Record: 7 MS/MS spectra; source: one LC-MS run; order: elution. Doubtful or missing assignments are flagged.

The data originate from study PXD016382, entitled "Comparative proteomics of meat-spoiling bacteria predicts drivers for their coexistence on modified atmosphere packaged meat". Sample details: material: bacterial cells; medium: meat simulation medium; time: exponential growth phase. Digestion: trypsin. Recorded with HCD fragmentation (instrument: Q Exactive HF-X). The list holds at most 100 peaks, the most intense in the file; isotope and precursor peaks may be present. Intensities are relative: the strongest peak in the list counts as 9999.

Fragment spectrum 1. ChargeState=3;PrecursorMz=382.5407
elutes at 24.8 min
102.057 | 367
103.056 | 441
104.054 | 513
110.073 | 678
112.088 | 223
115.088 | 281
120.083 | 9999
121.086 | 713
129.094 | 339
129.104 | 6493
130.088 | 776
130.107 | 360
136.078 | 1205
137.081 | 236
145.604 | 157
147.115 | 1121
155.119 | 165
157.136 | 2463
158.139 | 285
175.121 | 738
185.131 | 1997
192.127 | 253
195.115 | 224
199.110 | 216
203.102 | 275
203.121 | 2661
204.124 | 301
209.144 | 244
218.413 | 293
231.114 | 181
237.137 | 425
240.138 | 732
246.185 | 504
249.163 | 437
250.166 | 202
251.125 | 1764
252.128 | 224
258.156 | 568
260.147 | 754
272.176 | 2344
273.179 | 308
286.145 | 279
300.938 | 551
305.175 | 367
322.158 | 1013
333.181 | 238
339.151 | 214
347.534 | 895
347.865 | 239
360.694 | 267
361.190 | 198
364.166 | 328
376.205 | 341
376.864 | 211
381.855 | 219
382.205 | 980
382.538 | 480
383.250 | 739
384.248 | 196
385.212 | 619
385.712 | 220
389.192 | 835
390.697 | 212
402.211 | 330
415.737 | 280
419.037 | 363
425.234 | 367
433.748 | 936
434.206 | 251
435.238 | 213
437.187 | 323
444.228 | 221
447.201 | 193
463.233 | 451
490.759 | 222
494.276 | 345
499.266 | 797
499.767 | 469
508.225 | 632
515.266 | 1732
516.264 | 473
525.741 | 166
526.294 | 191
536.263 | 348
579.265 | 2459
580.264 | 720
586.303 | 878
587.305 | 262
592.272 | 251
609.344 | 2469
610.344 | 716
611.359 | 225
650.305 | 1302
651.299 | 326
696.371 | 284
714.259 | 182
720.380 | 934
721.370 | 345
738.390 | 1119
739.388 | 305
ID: FMKEPEHVK with an M+1 precursor
How sure: 99%
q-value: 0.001
Taxon: Carnobacterium divergens
Precursor neutral mass: 1144.600 Da (M+1 peak)
Peak assignments: 102.057 immonium E, 104.054 immonium M, 110.073 immonium H, 120.083 immonium F, 121.086 immonium F 13C, 129.104 y1-H2O, 130.088 y1-NH3, 130.107 y1-H2O 13C, 147.115 y1, 192.127 y3(2+), 246.185 y2, 251.125 a2, 252.128 a2 13C, 305.175 y5(2+), 333.181 y8(3+), 360.694 y6-H2O(2+), 361.190 y6-NH3(2+), 364.166 int PEH, 376.205 prec-H2O(3+), 382.205 prec(3+), 382.538 prec(3+) 13C, 389.192 int MKE, 425.234 y7-NH3(2+), 433.748 y7(2+), 463.233 int PEHV, 490.759 y8-NH3(2+), 494.276 y4-H2O, 499.266 y8(2+), 499.767 y8(2+) 13C, 536.263 b4, 609.344 y5, 610.344 y5 13C, 720.380 y6-H2O, 721.370 y6-NH3, 738.390 y6, 739.388 y6 13C

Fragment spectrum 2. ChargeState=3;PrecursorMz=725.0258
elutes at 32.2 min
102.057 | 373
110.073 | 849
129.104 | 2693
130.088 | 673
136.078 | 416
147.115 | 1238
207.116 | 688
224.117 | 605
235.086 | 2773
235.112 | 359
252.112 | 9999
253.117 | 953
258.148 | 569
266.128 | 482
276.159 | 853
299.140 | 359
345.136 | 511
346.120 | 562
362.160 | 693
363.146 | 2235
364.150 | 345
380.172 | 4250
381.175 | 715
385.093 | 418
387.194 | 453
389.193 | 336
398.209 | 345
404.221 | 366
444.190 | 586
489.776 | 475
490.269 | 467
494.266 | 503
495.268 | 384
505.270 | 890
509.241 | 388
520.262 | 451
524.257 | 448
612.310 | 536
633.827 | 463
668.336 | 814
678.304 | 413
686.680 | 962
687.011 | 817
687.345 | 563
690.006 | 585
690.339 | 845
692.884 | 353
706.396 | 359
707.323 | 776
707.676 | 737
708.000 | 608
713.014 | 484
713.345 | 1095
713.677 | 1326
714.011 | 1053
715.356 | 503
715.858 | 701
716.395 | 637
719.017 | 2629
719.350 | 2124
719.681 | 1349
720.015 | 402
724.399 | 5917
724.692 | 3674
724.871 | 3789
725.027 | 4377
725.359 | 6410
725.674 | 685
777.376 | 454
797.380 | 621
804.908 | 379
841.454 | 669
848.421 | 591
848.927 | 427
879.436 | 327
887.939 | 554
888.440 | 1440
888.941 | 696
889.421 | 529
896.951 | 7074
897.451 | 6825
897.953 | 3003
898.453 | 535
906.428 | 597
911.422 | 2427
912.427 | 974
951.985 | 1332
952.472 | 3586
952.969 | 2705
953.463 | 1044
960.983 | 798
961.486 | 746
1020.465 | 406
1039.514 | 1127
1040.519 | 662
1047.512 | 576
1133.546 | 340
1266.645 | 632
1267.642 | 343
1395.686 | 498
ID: NHQPSNVENLKNEYTQEK with an M+1 precursor
How sure: 99%
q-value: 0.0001
Precursor neutral mass: 2172.056 Da (M+1 peak)
Peak assignments: 102.057 immonium E, 110.073 immonium H, 129.104 y1-H2O, 130.088 y1-NH3, 136.078 immonium Y, 147.115 y1, 224.117 a2, 235.086 b2-NH3, 252.112 b2, 253.117 b2 13C, 258.148 y2-H2O, 266.128 int HQ, 276.159 y2, 299.140 int PSN, 362.160 b3-H2O, 363.146 b3-NH3, 364.150 b3-NH3 13C, 380.172 b3, 381.175 b3 13C, 387.194 y3-NH3, 389.193 b7(2+), 398.209 int PSNV, 404.221 y3, 505.270 y4, 520.262 y8(2+), 633.827 y10(2+), 668.336 y5, 678.304 b6, 686.680 y17(3+), 687.011 y17(3+) 13C, 687.345 y17(3+) 13C2, 719.017 prec-NH3(3+), 719.350 prec-NH3(3+) 13C, 719.681 prec-NH3(3+) 13C2, 720.015 prec-NH3(3+) 13C3, 724.692 prec(3+), 725.027 prec(3+) 13C, 725.359 prec(3+) 13C2, 777.376 b7, 797.380 y6, 804.908 y13(2+), 848.421 y14(2+), 848.927 y14(2+) 13C, 887.939 y15-H2O(2+), 888.440 y15-NH3(2+), 888.941 y15-NH3(2+) 13C, 896.951 y15(2+), 897.451 y15(2+) 13C, 897.953 y15(2+) 13C2, 898.453 y15(2+) 13C3, 906.428 b8, 911.422 y7, 912.427 y7 13C, 951.985 y16-H2O(2+), 952.472 y16-NH3(2+), 952.969 y16-NH3(2+) 13C, 953.463 y16-NH3(2+) 13C2, 960.983 y16(2+), 961.486 y16(2+) 13C, 1020.465 b9, 1039.514 y8, 1040.519 y8 13C, 1133.546 b10, 1266.645 y10, 1267.642 y10 13C, 1395.686 y11

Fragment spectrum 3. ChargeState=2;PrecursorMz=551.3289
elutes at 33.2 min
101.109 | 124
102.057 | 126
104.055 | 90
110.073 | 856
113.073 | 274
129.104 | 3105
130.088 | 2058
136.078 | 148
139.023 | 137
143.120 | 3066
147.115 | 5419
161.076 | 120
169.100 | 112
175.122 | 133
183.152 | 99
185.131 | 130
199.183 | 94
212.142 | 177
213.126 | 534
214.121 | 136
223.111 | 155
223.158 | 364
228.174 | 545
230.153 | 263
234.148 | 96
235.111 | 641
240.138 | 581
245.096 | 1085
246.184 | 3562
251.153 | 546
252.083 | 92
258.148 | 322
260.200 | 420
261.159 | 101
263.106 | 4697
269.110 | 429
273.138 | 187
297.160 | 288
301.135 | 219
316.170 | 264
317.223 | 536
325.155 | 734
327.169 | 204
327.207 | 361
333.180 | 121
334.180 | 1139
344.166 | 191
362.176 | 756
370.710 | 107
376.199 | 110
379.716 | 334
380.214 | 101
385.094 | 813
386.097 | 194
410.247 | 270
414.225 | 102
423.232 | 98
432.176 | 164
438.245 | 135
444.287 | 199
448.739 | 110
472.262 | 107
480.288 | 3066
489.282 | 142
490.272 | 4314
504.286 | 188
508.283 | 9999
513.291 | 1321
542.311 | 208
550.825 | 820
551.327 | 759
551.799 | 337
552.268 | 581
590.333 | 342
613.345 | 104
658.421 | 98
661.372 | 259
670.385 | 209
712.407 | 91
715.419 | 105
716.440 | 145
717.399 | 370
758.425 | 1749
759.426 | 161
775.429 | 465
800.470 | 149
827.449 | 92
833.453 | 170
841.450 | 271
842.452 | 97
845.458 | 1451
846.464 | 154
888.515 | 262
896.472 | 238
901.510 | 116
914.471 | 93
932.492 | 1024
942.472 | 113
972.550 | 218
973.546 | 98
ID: KANEGIVEIK with an M+1 precursor
How sure: 50%
Precursor neutral mass: 1100.643 Da (M+1 peak)
Peak assignments: 101.109 a1, 102.057 immonium E, 129.104 y1-H2O, 130.088 y1-NH3, 147.115 y1, 260.200 y2, 297.160 b3-NH3, 542.311 prec-NH3(2+), 550.825 prec(2+), 551.327 prec(2+) 13C, 658.421 y6, 712.407 b7, 841.450 b8, 842.452 b8 13C, 901.510 y8, 972.550 y9, 973.546 y9 13C

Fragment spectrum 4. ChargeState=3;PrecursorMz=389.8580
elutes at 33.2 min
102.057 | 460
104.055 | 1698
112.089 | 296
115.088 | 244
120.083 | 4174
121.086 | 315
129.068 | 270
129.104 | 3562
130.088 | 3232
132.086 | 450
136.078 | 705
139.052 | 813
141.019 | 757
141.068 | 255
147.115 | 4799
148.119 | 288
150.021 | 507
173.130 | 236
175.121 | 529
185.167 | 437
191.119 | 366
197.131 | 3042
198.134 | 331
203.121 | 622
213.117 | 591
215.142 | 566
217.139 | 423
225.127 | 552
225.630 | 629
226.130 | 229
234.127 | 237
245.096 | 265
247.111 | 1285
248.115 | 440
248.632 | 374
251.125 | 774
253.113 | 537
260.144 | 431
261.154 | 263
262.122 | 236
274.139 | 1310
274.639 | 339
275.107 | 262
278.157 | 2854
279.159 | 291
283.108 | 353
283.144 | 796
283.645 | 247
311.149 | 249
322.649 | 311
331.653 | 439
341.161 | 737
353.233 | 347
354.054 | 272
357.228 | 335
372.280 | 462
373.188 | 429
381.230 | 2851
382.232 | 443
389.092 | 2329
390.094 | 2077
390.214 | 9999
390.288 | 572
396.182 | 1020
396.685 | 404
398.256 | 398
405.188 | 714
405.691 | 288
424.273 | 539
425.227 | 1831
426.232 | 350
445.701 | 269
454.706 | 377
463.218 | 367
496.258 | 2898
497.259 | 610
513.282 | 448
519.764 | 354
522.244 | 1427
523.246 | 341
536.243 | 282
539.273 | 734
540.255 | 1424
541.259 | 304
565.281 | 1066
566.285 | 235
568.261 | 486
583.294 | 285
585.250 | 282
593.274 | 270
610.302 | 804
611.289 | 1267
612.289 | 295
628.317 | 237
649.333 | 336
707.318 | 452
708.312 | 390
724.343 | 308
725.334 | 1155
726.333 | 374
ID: ELRDNN[+0.9840]FMK
How sure: 90%
Runners-up: ELRDN[+0.9840]NFMK (confidence 5%)
Too few site-determining ions to place the modification firmly.
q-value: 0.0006
Taxon: Carnobacterium divergens
Precursor neutral mass: 1166.552 Da
Peak assignments (best match): 102.057 a1, 104.055 immonium M, 112.089 immonium R-NH3, 120.083 immonium F, 121.086 immonium F 13C, 129.104 y1-H2O, 130.088 y1-NH3, 147.115 y1, 148.119 y1 13C, 191.119 b3-H2O(2+), 213.117 y3(2+), 215.142 a2, 225.127 b2-H2O, 248.632 b4-H2O(2+), 260.144 y2-H2O, 278.157 y2, 279.159 y2 13C, 381.230 b3-H2O, 382.232 b3-H2O 13C, 425.227 y3, 426.232 y3 13C, 454.706 y7-NH3(2+), 463.218 y7(2+), 496.258 b4-H2O, 497.259 b4-H2O 13C, 519.764 y8(2+), 522.244 y4-H2O, 523.246 y4-H2O 13C, 540.255 y4, 541.259 y4 13C, 610.302 b5-H2O, 611.289 b5-NH3, 612.289 b5-NH3 13C, 628.317 b5, 725.334 b6-H2O, 726.333 b6-H2O 13C

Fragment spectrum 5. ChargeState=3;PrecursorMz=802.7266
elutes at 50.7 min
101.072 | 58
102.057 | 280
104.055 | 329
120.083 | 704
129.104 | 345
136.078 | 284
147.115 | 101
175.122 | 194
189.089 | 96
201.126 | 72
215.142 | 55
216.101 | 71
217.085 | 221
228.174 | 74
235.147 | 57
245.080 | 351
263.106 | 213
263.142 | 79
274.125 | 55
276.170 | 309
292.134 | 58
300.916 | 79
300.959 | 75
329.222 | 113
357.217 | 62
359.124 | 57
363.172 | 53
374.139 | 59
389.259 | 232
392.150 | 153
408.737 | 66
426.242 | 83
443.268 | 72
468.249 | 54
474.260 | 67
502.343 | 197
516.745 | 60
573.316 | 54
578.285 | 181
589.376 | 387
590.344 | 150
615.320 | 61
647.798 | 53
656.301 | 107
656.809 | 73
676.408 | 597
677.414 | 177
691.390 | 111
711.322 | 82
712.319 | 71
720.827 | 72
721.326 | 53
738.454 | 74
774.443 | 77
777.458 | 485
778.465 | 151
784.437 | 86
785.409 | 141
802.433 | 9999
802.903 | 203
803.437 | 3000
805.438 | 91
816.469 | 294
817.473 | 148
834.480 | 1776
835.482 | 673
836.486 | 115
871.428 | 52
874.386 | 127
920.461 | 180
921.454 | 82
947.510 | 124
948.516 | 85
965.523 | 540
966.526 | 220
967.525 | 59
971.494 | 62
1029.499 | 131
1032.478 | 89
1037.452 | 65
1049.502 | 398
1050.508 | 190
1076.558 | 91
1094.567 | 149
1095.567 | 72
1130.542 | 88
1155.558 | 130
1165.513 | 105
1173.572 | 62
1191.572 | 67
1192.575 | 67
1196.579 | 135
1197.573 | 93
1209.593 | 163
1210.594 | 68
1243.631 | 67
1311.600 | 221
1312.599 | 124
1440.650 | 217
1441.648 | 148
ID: KVTNFTNDEFDEMGTSSLITR with an M+1 precursor
How sure: 99%
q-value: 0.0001
Precursor neutral mass: 2405.158 Da (M+1 peak)
Peak assignments: 102.057 immonium E, 104.055 immonium M, 120.083 immonium F, 175.122 y1, 189.089 int TS, 201.126 int VT, 215.142 int IT, 216.101 int TN, 217.085 int DE-CO, 228.174 b2, 245.080 int DE, 263.106 int FD, 276.170 y2, 329.222 b3, 359.124 int NDE, 363.172 int TNF, 374.139 int DEF-H2O, 389.259 y3, 392.150 int DEF, 408.737 y8-H2O(2+), 426.242 b4-NH3, 443.268 b4, 474.260 y9-H2O(2+), 502.343 y4, 516.745 b9-NH3(2+), 573.316 b5-NH3, 589.376 y5, 590.344 b5, 647.798 b11-NH3(2+), 656.301 b11(2+), 656.809 b11(2+) 13C, 676.408 y6, 677.414 y6 13C, 691.390 b6, 720.827 b12(2+), 721.326 b12(2+) 13C, 777.458 y7, 778.465 y7 13C, 805.438 b7, 816.469 y8-H2O, 817.473 y8-H2O 13C, 834.480 y8, 835.482 y8 13C, 836.486 y8 13C2, 920.461 b8, 947.510 y9-H2O, 948.516 y9-H2O 13C, 965.523 y9, 966.526 y9 13C, 967.525 y9 13C2, 1032.478 b9-NH3, 1049.502 b9, 1050.508 b9 13C, 1076.558 y10-H2O, 1094.567 y10, 1095.567 y10 13C, 1196.579 b10, 1197.573 b10 13C, 1209.593 y11, 1210.594 y11 13C, 1311.600 b11, 1312.599 b11 13C, 1440.650 b12, 1441.648 b12 13C

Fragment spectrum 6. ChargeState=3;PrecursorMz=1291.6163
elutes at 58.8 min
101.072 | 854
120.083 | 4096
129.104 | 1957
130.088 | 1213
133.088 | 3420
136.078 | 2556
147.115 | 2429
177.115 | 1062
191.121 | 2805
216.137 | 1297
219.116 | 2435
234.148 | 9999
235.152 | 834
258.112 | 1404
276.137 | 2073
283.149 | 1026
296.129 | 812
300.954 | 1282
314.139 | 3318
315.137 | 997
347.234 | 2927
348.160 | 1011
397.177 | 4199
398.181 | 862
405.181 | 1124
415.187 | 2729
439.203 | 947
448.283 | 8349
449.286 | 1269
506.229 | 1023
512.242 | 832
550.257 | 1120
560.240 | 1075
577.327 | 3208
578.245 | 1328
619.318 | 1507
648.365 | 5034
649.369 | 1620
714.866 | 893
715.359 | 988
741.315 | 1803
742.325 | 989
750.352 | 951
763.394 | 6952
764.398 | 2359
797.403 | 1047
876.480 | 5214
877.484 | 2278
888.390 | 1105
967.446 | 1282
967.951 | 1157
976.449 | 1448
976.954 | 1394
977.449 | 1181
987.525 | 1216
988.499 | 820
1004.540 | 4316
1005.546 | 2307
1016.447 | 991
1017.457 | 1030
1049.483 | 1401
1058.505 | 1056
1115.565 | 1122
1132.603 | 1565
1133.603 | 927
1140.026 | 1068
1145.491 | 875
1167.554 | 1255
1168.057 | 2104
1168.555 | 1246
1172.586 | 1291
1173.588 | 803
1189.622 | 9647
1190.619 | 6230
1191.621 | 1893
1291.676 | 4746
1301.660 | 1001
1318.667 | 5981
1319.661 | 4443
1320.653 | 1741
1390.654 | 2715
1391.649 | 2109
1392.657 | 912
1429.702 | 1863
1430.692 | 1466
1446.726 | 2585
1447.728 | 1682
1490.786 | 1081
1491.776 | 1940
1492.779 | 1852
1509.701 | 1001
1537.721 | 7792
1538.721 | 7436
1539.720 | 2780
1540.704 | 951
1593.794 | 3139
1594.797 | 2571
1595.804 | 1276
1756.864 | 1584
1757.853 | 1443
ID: AFETGLMSLSHSEFPTDTYYFQEGQQLDAETISK with an M+2 precursor
How sure: 99%
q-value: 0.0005
Taxon: Carnobacterium divergens
Precursor neutral mass: 3871.827 Da (M+2 peak)
Peak assignments: 101.072 immonium Q, 120.083 immonium F, 129.104 y1-H2O, 130.088 y1-NH3, 136.078 immonium Y, 147.115 y1, 191.121 a2, 216.137 y2-H2O, 219.116 b2, 234.148 y2, 235.152 y2 13C, 258.112 int QE, 276.137 int FQ, 296.129 int PTD-H2O, 314.139 int PTD, 347.234 y3, 348.160 b3, 405.181 int FQE, 415.187 int PTDT, 439.203 int YFQ, 448.283 y4, 449.286 y4 13C, 506.229 b5, 577.327 y5, 619.318 b6, 648.365 y6, 649.369 y6 13C, 714.866 y13-H2O(2+), 715.359 y13-NH3(2+), 741.315 int PTDTYY, 742.325 int PTDTYY 13C, 763.394 y7, 764.398 y7 13C, 797.403 y14(2+), 876.480 y8, 877.484 y8 13C, 967.446 b18-H2O(2+), 967.951 b18-H2O(2+) 13C, 976.449 b18(2+), 976.954 b18(2+) 13C, 977.449 b18(2+) 13C2, 1004.540 y9, 1005.546 y9 13C, 1115.565 y10-NH3, 1132.603 y10, 1133.603 y10 13C, 1167.554 y20(2+), 1168.057 y20(2+) 13C, 1168.555 y20(2+) 13C2, 1172.586 y11-NH3, 1173.588 y11-NH3 13C, 1189.622 y11, 1190.619 y11 13C, 1191.621 y11 13C2, 1318.667 y12, 1319.661 y12 13C, 1320.653 y12 13C2, 1390.654 b13, 1391.649 b13 13C, 1392.657 b13 13C2, 1429.702 y13-NH3, 1446.726 y13, 1447.728 y13 13C, 1537.721 b14, 1538.721 b14 13C, 1539.720 b14 13C2, 1593.794 y14, 1594.797 y14 13C, 1595.804 y14 13C2, 1756.864 y15, 1757.853 y15 13C

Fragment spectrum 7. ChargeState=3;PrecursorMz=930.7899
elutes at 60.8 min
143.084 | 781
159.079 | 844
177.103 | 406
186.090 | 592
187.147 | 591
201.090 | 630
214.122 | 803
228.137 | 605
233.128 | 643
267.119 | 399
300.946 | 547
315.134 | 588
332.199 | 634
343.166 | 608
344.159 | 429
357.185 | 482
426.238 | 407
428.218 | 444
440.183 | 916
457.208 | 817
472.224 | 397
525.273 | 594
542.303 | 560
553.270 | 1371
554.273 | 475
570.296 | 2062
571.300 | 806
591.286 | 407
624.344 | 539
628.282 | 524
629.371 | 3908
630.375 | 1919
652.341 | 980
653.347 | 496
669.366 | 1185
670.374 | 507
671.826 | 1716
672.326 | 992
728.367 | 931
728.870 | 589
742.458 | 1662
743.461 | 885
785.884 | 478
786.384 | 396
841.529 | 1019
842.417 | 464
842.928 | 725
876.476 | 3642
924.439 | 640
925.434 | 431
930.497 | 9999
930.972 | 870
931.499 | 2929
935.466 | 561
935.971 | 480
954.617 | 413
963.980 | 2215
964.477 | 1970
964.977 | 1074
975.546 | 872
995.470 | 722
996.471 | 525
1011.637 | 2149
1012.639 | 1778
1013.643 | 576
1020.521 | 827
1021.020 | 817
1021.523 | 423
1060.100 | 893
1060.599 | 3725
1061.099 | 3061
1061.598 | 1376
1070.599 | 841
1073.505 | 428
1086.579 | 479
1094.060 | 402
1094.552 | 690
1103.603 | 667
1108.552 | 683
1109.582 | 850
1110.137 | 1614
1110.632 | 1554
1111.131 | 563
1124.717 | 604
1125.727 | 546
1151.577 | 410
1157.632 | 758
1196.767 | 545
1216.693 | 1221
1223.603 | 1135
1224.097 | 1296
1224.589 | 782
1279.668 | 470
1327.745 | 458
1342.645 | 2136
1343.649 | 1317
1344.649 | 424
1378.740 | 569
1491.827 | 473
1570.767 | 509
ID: GTGQGSDFLGWIDLPTAYDKEEFSR with an M+1 precursor
How sure: 99%
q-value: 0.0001
Taxon: Carnobacterium divergens
Precursor neutral mass: 2789.348 Da (M+1 peak)
Peak assignments: 159.079 b2, 344.159 b4, 472.224 int GWID, 671.826 y11(2+), 672.326 y11(2+) 13C, 728.367 y12(2+), 728.870 y12(2+) 13C, 785.884 y13(2+), 786.384 y13(2+) 13C, 842.417 y14(2+), 924.439 prec-H2O(3+), 935.466 y15(2+), 935.971 y15(2+) 13C, 963.980 y16(2+), 964.477 y16(2+) 13C, 964.977 y16(2+) 13C2, 1020.521 y17(2+), 1021.020 y17(2+) 13C, 1021.523 y17(2+) 13C2, 1073.505 y8, 1094.060 y18(2+), 1151.577 y19(2+), 1223.603 y21(2+), 1224.097 y21(2+) 13C, 1224.589 y21(2+) 13C2, 1342.645 y11, 1343.649 y11 13C, 1344.649 y11 13C2, 1570.767 y13